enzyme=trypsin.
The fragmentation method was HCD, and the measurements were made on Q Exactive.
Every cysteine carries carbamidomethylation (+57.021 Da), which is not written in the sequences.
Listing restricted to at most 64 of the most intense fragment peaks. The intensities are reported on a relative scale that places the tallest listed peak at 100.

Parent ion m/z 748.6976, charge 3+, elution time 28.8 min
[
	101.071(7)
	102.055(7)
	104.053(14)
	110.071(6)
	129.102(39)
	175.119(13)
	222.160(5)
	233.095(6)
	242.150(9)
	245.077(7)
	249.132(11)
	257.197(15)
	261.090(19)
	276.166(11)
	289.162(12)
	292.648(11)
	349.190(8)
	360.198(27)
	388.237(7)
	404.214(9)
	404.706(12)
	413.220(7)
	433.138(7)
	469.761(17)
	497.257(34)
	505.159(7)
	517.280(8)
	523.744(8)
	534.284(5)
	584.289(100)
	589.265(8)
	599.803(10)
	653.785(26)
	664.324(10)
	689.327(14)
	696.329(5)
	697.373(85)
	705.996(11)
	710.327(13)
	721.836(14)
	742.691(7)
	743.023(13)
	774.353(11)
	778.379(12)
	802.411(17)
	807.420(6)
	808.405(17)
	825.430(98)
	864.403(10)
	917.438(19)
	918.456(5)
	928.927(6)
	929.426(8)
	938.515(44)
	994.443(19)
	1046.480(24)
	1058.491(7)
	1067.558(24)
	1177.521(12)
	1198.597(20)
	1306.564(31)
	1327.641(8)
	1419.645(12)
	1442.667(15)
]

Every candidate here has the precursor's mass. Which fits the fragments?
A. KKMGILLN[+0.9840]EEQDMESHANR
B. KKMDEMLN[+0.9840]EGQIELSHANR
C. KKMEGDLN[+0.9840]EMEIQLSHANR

The answer is C, KKMEGDLN[+0.9840]EMEIQLSHANR. b and y ions matched: 13 for A, 20 for B and 42 for C.

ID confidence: very strong
Interpreted peaks: imm Q (101.071), imm E (102.055), imm M (104.053), imm H (110.071), b2 2+ (129.102), y1 (175.119), int. ME-CO (233.095), int. IQ (242.150), int. N[+0.9840]E (245.077), y4 2+ (249.132), b2 (257.197), int. ME (261.090), y2 (289.162), y5 2+ (292.648), y6 2+ (349.190), y3 (360.198), b3 (388.237), y7-H2O 2+ (404.214), y7-NH3 2+ (404.706), y7 2+ (413.220), int. MEGD (433.138), y8 2+ (469.761), y4 (497.257), int. N[+0.9840]EME (505.159), b4 (517.280), b9 2+ (523.744), y9 2+ (534.284), y5 (584.289), b10 2+ (589.265), y10 2+ (599.803), b11 2+ (653.785), y11 2+ (664.324), b6 (689.327), y6 (697.373), y18 3+ (705.996), b12 2+ (710.327), y12 2+ (721.836), prec-H2O 3+ (742.691), prec-NH3 3+ (743.023), b13 2+ (774.353), y13 2+ (778.379), b7 (802.411), y7-H2O (807.420), y7-NH3 (808.405), y7 (825.430), y15 2+ (864.403), b8 (917.438), y16 2+ (928.927), y16 2+ M+1 (929.426), y8 (938.515), y17 2+ (994.443), b9 (1046.480), y18 2+ (1058.491), y9 (1067.558), b10 (1177.521), y10 (1198.597), b11 (1306.564), y11 (1327.641), b12 (1419.645), y12 (1442.667)